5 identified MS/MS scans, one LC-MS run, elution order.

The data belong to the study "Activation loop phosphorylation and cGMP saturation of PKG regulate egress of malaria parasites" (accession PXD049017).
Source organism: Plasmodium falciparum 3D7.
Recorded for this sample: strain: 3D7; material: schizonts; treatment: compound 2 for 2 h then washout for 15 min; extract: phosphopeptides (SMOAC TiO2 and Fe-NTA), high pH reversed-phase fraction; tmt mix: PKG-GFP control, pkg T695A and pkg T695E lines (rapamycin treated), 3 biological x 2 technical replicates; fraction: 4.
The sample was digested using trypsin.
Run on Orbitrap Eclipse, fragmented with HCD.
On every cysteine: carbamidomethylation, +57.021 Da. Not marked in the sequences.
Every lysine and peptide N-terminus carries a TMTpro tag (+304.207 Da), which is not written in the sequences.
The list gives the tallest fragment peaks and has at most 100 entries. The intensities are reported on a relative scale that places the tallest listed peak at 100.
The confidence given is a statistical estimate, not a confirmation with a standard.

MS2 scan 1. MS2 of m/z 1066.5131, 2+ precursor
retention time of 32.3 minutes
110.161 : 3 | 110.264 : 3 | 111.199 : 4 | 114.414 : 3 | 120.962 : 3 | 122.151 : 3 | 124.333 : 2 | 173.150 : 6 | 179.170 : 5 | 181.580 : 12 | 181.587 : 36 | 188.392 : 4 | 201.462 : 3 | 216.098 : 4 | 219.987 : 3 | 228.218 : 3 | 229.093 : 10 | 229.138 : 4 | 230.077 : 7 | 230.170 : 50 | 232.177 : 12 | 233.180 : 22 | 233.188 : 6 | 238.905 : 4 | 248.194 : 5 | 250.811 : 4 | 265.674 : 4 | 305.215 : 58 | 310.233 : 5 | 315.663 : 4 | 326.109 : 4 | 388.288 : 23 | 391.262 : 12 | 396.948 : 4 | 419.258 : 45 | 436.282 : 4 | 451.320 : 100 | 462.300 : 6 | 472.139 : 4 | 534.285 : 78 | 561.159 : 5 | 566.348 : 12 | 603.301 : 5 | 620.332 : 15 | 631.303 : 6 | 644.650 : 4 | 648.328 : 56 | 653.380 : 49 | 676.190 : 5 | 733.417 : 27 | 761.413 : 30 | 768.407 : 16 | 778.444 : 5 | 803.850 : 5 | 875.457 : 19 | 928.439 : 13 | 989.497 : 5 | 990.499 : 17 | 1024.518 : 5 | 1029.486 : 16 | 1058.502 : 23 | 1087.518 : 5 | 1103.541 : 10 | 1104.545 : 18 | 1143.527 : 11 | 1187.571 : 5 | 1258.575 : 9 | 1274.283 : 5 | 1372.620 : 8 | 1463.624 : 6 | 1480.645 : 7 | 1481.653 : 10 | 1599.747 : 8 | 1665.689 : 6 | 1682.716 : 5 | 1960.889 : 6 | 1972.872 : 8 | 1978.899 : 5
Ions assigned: 216.098 internal NT | 229.093 internal NN | 230.077 internal DN | 305.215 intact tag | 391.262 a1 | 419.258 b1 | 451.320 y1 | 534.285 b2 | 566.348 y2 | 620.332 a3 | 631.303 b3-NH3 | 648.328 b3 | 653.380 y3 | 733.417 a4 | 761.413 b4 | 768.407 y4 | 875.457 b5 | 928.439 y5 | 989.497 b6 | 1029.486 y6 | 1103.541 b7 | 1143.527 y7 | 1187.571 b8-NH3
Likeliest peptide: NDNLNNNTCDSDK
Probability: 99%

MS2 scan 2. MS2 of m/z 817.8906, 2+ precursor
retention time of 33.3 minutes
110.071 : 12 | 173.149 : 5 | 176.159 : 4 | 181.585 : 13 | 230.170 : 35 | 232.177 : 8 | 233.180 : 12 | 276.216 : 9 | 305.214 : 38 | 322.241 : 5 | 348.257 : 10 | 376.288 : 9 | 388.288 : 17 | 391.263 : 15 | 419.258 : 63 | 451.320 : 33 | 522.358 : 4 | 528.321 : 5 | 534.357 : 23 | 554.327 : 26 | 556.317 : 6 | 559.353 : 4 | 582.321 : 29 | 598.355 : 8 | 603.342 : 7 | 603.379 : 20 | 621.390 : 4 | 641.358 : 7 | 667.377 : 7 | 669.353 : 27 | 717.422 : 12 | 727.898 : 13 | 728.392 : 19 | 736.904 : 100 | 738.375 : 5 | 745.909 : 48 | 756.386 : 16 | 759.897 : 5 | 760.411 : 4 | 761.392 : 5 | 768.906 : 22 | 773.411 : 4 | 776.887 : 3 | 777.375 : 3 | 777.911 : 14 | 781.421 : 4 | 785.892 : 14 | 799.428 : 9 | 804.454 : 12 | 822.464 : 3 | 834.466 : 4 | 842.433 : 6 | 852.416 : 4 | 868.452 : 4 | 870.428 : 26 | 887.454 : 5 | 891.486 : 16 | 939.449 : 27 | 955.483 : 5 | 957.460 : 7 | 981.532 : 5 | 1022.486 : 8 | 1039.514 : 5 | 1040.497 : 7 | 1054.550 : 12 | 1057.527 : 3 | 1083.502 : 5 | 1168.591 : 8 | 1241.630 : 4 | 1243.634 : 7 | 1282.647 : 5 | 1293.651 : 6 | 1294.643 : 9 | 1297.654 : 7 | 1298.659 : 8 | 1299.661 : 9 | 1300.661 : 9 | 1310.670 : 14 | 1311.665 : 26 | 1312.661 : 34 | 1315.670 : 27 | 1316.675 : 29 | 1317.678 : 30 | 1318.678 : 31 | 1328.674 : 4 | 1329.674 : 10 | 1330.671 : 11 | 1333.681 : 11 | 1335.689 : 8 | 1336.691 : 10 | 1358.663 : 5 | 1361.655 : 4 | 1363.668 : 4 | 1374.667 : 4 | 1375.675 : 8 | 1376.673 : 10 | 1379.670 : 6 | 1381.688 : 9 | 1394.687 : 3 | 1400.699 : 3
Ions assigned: 305.214 intact tag | 391.263 a1 | 419.258 b1 | 451.320 y1 | 534.357 y2-CH4SO | 554.327 a2 | 582.321 b2 | 598.355 y2 | 641.358 a3 | 667.377 y3-H3PO4 | 669.353 b3 | 728.392 a4 | 738.375 b4-H2O | 756.386 b4 | 768.906 prec-H3PO4 2+ | 781.421 y4-H3PO4 | 785.892 prec-CH4SO 2+ | 842.433 a5 | 852.416 b5-H2O | 868.452 y5-H3PO4 | 870.428 b5 | 939.449 b6-H3PO4 | 955.483 y6-H3PO4
Likeliest peptide: NYSSNS(ph)M(ox)K
Probability: 99%

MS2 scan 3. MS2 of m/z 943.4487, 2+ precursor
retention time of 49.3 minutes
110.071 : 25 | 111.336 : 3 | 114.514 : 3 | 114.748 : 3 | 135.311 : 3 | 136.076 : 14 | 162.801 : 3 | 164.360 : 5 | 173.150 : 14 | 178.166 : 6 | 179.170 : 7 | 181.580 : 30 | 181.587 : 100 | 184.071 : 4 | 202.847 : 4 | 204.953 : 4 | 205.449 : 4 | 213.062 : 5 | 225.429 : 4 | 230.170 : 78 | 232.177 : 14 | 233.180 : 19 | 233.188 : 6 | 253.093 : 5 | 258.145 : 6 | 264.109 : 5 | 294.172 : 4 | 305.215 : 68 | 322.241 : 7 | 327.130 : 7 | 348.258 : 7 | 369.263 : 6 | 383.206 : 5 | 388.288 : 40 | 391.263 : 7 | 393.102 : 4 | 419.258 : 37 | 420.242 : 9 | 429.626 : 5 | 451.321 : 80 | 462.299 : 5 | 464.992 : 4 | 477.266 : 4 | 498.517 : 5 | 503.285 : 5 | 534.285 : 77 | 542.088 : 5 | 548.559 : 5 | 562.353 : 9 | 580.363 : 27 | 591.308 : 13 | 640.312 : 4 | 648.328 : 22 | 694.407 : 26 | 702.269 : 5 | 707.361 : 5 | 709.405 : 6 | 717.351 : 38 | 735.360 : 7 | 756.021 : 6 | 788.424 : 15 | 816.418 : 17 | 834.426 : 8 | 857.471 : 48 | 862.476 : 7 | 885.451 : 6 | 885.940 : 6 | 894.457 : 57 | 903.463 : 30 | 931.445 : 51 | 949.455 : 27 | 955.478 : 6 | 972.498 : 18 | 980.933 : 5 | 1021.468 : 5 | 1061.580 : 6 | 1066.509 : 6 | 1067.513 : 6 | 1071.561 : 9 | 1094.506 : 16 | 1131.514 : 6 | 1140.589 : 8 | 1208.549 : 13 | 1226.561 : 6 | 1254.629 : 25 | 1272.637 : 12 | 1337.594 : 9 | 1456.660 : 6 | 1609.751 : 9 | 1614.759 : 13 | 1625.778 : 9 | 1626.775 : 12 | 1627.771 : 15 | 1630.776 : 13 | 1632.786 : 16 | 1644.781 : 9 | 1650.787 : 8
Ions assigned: 136.076 Y immonium | 305.215 intact tag | 391.263 a1 | 419.258 b1 | 451.321 y1 | 534.285 b2 | 562.353 y2-H2O | 580.363 y2 | 591.308 b3 | 648.328 b4 | 694.407 y3 | 717.351 b5-H3PO4 | 816.418 b6-H3PO4 | 857.471 y4 | 894.457 prec-H3PO4 2+ | 931.445 b7-H3PO4 | 955.478 y5-NH3 | 972.498 y5 | 1071.561 y6 | 1094.506 b8-H3PO4 | 1140.589 y7-H3PO4 | 1208.549 b9-H3PO4 | 1254.629 y9-H3PO4 | 1337.594 b10-H3PO4
Likeliest peptide: NDGGS(ph)VDYNEK
Probability: 99%

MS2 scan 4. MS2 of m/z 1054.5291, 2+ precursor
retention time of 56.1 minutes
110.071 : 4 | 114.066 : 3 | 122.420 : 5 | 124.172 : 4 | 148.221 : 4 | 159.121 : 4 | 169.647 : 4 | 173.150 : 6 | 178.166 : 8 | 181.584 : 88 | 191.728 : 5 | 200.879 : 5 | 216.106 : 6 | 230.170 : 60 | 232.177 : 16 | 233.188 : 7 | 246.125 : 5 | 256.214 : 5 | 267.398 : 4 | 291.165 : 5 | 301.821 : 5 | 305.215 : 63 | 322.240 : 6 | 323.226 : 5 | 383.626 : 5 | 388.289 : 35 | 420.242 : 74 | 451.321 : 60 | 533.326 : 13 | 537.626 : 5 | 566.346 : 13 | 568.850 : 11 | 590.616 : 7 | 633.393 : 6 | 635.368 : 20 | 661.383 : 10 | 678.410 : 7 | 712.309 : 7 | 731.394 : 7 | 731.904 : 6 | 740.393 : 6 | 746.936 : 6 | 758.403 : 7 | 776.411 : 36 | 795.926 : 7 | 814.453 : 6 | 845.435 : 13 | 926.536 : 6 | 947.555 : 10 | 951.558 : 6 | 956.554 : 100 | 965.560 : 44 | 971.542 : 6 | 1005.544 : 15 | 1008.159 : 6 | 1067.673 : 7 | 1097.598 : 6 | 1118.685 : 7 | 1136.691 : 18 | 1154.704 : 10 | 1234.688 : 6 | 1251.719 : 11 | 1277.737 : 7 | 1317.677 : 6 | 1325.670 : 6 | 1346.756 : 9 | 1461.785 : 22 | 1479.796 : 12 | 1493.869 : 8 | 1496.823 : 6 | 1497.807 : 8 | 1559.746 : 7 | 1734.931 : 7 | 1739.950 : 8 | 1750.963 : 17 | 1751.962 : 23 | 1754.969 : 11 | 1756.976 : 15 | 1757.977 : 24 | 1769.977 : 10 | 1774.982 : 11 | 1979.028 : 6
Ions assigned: 305.215 intact tag | 420.242 b1 | 451.321 y1 | 533.326 b2 | 566.346 y2 | 633.393 a3 | 635.368 y3-H3PO4 | 661.383 b3 | 758.403 b4-H2O | 776.411 b4 | 795.926 y8-H3PO4 2+ | 845.435 b5-H3PO4 | 1005.544 prec-H3PO4 2+ | 1067.673 y4-H3PO4 | 1277.737 b6-H3PO4
Likeliest peptide: DLQDS(ph)KS(ph)DK
Probability: 99%

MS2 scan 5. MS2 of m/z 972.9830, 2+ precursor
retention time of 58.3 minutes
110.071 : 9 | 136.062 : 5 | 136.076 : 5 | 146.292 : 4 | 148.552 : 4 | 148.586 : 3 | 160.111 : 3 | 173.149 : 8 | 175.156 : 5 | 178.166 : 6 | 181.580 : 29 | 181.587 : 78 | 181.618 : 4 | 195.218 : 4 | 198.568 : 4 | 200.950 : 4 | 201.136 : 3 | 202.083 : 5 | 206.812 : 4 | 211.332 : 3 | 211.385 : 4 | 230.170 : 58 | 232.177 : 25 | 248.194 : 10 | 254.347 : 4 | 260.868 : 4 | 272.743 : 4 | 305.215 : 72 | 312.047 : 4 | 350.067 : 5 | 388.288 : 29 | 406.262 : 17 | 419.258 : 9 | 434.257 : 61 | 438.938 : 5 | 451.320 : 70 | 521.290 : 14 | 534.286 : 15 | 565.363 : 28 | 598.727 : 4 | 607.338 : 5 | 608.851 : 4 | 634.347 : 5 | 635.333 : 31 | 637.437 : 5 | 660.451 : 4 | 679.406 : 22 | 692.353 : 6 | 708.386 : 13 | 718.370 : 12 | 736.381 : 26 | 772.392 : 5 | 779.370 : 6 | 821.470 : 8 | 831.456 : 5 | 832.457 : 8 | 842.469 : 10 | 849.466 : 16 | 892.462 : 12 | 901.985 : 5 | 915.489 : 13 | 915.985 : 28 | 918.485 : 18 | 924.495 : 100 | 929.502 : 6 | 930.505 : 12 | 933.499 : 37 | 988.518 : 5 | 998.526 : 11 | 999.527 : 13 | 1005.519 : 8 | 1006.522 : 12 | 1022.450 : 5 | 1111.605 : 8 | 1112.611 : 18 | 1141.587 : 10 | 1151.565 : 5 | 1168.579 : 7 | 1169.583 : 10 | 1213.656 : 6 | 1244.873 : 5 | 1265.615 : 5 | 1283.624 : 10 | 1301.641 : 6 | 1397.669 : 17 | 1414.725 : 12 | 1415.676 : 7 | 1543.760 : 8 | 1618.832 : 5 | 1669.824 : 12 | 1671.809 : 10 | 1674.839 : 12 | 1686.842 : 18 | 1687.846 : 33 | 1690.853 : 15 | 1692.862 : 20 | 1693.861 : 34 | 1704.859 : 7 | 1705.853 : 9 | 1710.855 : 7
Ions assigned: 136.076 Y immonium | 305.215 intact tag | 406.262 a1 | 434.257 b1 | 451.320 y1 | 521.290 b2 | 565.363 y2 | 607.338 a3 | 635.333 b3 | 679.406 y3 | 708.386 a4 | 718.370 b4-H2O | 736.381 b4 | 821.470 a5 | 831.456 b5-H2O | 842.469 y4 | 849.466 b5 | 918.485 b6-H3PO4 | 929.502 y5 | 998.526 y6-H3PO4 | 999.527 y6-H3PO4 M+1 | 1005.519 b7-H3PO4 | 1111.605 y7-H3PO4 | 1168.579 b8-H3PO4
Likeliest peptide: ESNTLS(ph)SYNNK
Probability: 98%